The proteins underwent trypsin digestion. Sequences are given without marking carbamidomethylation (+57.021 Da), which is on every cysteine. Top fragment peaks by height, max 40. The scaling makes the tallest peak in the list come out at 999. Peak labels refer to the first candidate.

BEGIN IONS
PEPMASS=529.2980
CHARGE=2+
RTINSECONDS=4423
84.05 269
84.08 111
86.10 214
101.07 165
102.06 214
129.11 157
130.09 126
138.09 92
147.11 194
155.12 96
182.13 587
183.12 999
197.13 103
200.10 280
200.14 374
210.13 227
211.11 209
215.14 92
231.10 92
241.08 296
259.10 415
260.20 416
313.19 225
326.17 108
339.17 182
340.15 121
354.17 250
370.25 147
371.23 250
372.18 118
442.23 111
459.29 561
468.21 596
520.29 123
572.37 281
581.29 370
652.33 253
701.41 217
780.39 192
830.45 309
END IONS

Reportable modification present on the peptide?
Nope.

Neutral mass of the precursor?
In daltons, 1056.581, from (m/z − 1.00728) × 2.

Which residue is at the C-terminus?
That is lysine (K).

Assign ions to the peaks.
y1 = 147.11; y2 = 260.20; y4 = 459.29; y5 = 572.37; y6 = 701.41; y7 = 830.45; y3-NH3 = 371.23; b2-H2O = 210.13; b2-NH3 = 211.11; b3-H2O = 339.17; b3-NH3 = 340.15; b4-H2O = 468.21; b5-H2O = 581.29; b6-H2O = 652.33; b7-H2O = 780.39; a2 = 200.14; precursor-H2O++ = 520.29; int. IAQ = 313.19; int. EEI-H2O = 354.17; int. EEI = 372.18; int. EIAQ = 442.23

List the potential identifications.
QVEEIAQLK
Probability correct: 0.99

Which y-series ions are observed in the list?
y1, y2, y4, y5, y6 and y7.

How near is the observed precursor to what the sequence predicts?
That is an error of -0.1 ppm, since the calculated m/z is 529.2980.